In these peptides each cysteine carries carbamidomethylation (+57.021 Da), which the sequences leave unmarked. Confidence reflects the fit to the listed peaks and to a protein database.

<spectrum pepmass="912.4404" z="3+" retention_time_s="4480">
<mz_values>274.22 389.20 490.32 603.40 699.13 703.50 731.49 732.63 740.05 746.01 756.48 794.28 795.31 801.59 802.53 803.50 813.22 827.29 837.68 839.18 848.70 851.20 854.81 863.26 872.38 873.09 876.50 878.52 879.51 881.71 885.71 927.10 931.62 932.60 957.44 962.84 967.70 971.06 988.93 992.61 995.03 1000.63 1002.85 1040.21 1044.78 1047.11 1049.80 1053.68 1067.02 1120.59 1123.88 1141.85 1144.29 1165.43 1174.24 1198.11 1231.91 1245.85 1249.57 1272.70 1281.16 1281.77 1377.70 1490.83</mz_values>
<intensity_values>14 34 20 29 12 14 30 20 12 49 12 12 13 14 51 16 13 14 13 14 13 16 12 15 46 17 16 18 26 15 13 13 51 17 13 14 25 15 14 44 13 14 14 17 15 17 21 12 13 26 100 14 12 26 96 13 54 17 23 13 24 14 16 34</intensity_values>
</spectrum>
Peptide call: unknown

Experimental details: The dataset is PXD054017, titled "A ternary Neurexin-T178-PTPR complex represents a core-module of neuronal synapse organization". Species listed for the study: Mus musculus and Rattus norvegicus. Experimental condition: material: brain membrane fraction; treatment: control IgG affinity purification; method: Orbitrap Elite, CID top10. Protein cleavage by trypsin. Fragmented using CID. The fragment scans are low resolution (about ±0.5 m/z).